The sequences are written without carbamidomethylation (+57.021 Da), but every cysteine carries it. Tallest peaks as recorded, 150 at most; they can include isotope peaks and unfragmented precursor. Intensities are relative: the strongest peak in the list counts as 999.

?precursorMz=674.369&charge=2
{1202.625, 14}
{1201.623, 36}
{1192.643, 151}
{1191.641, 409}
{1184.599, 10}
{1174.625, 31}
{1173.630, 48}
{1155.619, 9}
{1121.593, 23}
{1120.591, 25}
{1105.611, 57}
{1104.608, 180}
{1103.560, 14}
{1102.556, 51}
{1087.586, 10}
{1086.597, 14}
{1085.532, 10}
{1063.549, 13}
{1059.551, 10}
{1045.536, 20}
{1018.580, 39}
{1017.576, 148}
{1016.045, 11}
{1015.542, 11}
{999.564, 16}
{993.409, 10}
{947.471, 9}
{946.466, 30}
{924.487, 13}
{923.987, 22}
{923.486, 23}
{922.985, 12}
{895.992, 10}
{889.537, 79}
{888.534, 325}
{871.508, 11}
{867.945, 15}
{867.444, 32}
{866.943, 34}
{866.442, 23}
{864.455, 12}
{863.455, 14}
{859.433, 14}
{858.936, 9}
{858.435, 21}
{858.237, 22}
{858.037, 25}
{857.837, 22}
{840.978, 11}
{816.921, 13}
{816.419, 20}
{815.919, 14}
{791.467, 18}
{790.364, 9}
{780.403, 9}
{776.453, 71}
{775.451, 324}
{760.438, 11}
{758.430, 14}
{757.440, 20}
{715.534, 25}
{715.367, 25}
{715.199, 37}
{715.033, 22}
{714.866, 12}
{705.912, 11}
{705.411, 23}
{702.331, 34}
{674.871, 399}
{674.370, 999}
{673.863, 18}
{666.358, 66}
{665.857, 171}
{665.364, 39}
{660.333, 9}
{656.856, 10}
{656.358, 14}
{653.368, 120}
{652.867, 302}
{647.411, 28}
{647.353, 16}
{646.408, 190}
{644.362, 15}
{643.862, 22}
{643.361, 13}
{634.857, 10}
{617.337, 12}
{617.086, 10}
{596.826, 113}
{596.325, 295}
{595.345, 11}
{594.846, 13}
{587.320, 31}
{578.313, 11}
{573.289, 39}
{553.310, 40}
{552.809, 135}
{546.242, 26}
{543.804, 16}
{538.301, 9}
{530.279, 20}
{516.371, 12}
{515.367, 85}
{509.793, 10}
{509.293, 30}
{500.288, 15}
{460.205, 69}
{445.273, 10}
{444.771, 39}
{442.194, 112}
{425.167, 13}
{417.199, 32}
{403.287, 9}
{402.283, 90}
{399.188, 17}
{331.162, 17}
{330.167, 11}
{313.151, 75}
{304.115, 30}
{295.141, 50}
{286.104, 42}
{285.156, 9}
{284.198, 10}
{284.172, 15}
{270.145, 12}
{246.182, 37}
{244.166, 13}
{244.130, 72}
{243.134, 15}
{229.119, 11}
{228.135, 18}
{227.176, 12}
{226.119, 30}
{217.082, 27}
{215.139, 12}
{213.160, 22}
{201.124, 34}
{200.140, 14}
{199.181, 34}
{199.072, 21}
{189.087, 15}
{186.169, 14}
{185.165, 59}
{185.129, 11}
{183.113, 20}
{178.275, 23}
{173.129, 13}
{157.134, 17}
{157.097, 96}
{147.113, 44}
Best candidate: (+43.01)-ISSELEMLRVK - 0.85
Modifications: carbamylation on the N-terminus
Calculated mass: 1346.7228 Da
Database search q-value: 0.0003
Residues the ladder does not order: none
Labelled peaks: 674.370 = parent++ | 1191.641 = y10 | 674.871 = parent++ 13C | 888.534 = y7 | 775.451 = y6 | 596.325 = y10++ | 646.408 = y5 | 1104.608 = y9 | 665.857 = parent-NH3++ | 1192.643 = y10 13C | 1017.576 = y8 | 552.809 = y9++ | 596.826 = y10++ 13C | 442.194 = b4-H2O | 157.097 = b1 | 402.283 = y3 | 515.367 = y4 | 889.537 = y7 13C | 313.151 = b3-H2O | 244.130 = b2 | 776.453 = y6 13C | 460.205 = b4 | 666.358 = parent-NH3++ 13C | 1105.611 = y9 13C | 1102.556 = b9 | 1173.630 = y10-H2O | 147.113 = y1 | 286.104 = int. SSE-H2O | 553.310 = y9++ 13C | 1018.580 = y8 13C | 444.771 = y7++ | 665.364 = parent-H2O++ | 573.289 = b5 | 246.182 = y2 | 1201.623 = b10 | 702.331 = b6 | 417.199 = int. SSEL | 587.320 = y10-H2O++ | 1174.625 = y10-H2O 13C | 509.293 = y8++ | 304.115 = int. SSE | 226.119 = b2-H2O | 946.466 = b8 | 647.411 = y5 13C | 217.082 = int. SE | 199.072 = int. SE-H2O | 757.440 = y6-H2O | 530.279 = int. EMLR | 331.162 = b3 | 543.804 = y9-H2O++ | 999.564 = y8-H2O | 500.288 = y8-H2O++ | 243.134 = int. EL | 189.087 = int. SE-CO | 1086.597 = y9-H2O | 1103.560 = b9 13C | 758.430 = y6-NH3 | 1202.625 = b10 13C | 215.139 = int. EL-CO | 516.371 = y4 13C | 330.167 = int. SEL | 871.508 = y7-NH3 | 445.273 = y7++ 13C | 509.793 = y8++ 13C | 1085.532 = b9-NH3 | 1087.586 = y9-NH3 | 1184.599 = b10-NH3 | 947.471 = b8 13C | 403.287 = y3 13C

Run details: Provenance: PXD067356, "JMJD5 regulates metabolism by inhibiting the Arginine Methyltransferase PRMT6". Species listed for the study: Homo sapiens and Mus musculus. Sample conditions: genotype: JMJD5 catalytically dead mutant. Cleaved with trypsin. How were the spectra acquired? On Orbitrap Fusion Lumos, using HCD.